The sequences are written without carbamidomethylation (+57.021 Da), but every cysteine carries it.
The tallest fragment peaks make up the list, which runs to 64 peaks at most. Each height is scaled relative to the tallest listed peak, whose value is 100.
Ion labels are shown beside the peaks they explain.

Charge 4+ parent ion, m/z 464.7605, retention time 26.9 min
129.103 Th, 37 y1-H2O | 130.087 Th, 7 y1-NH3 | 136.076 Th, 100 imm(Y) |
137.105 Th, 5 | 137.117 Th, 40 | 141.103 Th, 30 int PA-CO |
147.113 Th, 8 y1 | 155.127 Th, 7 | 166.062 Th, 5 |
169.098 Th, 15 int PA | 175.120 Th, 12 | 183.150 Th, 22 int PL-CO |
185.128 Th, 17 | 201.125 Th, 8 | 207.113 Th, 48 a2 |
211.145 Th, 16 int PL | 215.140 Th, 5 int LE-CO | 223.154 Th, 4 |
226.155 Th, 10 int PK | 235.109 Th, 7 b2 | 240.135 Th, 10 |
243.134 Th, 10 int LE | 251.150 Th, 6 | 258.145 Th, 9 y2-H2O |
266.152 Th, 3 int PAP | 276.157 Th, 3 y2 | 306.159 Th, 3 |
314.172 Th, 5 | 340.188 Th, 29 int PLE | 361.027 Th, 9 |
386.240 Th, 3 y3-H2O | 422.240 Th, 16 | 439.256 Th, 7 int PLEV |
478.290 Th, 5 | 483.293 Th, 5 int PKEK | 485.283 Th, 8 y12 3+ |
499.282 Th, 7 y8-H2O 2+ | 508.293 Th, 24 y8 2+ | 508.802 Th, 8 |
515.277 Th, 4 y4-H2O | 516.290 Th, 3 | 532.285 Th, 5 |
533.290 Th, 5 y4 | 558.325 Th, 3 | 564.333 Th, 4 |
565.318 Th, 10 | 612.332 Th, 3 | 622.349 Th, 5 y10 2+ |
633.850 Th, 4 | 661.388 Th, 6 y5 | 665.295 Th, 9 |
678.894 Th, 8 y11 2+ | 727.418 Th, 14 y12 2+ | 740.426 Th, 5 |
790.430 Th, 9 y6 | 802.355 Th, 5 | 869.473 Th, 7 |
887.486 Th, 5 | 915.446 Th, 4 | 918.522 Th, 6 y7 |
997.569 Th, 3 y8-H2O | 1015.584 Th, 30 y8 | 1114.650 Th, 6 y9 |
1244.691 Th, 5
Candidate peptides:
* AYPAPLEVPKEKEKEK [99%]
Mods: none
Precursor mass error: +2.0 ppm
Matched intensity: 69%
Bonds covered: 12 of 15
Neutral mass: 1855.013 Da

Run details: Biological source: Homo sapiens. MS/MS fragmentation: HCD.